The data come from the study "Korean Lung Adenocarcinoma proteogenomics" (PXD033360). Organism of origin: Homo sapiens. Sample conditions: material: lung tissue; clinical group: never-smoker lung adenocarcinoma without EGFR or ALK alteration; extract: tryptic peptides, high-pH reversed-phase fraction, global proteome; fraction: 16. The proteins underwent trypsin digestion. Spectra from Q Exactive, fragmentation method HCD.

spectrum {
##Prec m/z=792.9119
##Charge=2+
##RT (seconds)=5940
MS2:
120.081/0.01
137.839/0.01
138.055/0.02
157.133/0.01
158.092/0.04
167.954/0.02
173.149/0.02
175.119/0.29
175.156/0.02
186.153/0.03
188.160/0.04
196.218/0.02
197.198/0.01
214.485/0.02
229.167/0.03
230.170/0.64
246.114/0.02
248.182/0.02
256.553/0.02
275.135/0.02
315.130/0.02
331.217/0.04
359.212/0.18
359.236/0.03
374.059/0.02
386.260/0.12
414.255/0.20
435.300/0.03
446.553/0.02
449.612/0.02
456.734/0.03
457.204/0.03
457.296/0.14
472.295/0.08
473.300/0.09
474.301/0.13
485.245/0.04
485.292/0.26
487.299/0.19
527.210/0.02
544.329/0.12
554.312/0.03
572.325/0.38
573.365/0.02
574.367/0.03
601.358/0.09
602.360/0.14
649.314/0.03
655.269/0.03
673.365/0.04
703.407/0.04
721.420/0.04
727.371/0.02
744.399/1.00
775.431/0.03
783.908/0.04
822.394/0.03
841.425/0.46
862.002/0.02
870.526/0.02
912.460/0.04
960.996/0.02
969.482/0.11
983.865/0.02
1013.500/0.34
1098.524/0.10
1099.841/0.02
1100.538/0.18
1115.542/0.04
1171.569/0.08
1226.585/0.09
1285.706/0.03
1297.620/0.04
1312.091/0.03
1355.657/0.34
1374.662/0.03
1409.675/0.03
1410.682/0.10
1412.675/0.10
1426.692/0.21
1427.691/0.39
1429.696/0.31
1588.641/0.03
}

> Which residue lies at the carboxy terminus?
Arginine (R)

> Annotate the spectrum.
- 175.119: y1 +R
- 359.236: y3 +AI
- 487.299: y4 +Q
- 673.365: y6 +GE
- 744.399: y7 +A
- 1013.500: y10 +PGD
- 1100.538: y11 +S
- 1171.569: y12 +A
- 414.255: b2 +(+229.16)-PS
- 485.292: b3 +A
- 572.325: b4 +S
- 841.425: b7 +PGD
- 912.460: b8 +A
- 969.482: b9 +G
- 1098.524: b10 +E
- 1226.585: b11 +Q
- 1297.620: b12 +A
- 158.092: y1-17
- 727.371: y7-17
- 554.312: b4-18
- 386.260: a2
- 457.296: a3
- 544.329: a4
- 783.908: prec-18^2+
- 315.130: internal-GEQ
- 527.210: internal-PGDAGE
- 230.170: whole tag

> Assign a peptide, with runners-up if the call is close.
(+229.16)-PSASPGDAGEQAIR
Est. probability: 0.99